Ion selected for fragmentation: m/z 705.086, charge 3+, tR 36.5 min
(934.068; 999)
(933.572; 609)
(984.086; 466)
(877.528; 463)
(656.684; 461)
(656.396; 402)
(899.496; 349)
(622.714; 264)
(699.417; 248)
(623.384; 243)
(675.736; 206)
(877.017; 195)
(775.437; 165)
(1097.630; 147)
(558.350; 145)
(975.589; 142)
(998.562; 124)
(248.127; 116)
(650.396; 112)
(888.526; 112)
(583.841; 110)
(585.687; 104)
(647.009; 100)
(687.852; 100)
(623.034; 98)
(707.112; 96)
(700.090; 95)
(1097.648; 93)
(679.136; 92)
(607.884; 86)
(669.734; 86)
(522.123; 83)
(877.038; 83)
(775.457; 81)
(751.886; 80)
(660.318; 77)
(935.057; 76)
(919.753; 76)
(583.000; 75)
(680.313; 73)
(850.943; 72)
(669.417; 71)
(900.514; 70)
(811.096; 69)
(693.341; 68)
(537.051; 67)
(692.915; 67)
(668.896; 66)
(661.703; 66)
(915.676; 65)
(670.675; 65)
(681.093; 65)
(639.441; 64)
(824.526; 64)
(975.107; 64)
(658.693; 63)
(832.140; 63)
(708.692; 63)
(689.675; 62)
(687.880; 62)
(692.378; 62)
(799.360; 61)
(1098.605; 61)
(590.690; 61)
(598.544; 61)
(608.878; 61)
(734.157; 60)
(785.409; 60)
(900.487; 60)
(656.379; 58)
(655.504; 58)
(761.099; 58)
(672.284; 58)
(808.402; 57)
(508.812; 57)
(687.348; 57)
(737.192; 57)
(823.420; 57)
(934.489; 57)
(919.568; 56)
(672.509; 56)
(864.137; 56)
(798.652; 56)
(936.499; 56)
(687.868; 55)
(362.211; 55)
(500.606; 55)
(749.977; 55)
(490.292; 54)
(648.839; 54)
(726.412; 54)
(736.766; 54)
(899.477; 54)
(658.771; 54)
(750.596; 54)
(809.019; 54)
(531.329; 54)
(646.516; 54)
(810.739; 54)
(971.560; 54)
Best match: (pyro)-QPEKPIVLKVVPRDAVITGA, 99%
Modifications: cyclisation to pyroglutamate on the N-terminus; Formula: C97H165N25O27; Calculated mass: 2112.2307 Da; Backbone bonds with an ion: 10 of 19; Precursor neutral mass: 2112.236 Da
Assignments:
248.13: y3
508.81: b9^2
558.35: b10^2
607.88: b11^2
656.40: b12^2
699.42: precursor-NH3^3
775.44: b7
785.41: y8-NH3
824.53: y16^2
877.02: b16^2
888.53: b8
899.50: y9
933.57: b17^2
934.07: b17^2 isotope
975.59: b18-NH3^2
984.09: b18^2
998.56: y10
1097.63: y11

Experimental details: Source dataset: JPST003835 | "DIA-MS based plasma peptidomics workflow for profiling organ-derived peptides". Taxon: Mus musculus. Sample details: material: liver; extract: endogenous peptide extract. The samples were not digested with a protease. The spectra were recorded on timsTOF HT.